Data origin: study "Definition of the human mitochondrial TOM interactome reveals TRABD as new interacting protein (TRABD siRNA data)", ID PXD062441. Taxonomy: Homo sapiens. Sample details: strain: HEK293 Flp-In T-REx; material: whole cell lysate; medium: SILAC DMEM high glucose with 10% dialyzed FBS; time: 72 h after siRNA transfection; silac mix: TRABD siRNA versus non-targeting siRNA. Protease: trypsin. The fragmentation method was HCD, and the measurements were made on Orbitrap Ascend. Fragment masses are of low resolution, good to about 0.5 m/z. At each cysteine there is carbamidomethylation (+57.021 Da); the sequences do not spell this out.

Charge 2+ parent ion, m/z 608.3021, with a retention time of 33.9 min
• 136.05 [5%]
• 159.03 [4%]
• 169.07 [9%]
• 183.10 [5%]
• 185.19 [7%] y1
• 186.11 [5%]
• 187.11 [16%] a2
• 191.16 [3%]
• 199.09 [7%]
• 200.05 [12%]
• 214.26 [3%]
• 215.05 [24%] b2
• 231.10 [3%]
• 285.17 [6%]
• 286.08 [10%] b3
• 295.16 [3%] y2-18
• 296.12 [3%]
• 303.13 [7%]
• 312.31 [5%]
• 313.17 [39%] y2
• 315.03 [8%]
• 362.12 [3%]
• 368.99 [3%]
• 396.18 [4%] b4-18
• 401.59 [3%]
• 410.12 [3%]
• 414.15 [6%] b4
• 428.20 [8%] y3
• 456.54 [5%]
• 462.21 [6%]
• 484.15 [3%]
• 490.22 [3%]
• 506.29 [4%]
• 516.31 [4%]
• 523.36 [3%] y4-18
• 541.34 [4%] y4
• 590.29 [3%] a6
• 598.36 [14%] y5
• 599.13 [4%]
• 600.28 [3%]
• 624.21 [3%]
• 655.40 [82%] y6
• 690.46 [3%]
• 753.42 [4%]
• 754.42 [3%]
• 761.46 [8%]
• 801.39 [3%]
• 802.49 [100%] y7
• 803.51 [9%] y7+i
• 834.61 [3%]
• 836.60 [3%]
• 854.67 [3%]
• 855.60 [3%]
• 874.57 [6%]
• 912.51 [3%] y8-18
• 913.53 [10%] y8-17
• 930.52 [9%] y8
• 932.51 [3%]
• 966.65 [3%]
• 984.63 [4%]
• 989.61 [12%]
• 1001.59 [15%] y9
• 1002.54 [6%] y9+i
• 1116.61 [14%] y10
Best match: VDAQFGGIDQR[Label:13C(6)15N(4)] (99%)
Chemical formula: C45[13C]6H80N12[15N]4O18
Precursor mass error: -1.9 ppm
Intensity explained: 67%
Bonds covered: 10 of 10
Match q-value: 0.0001
Organism: Homo sapiens
Neutral mass: 1214.590 Da
Order taken from the database: none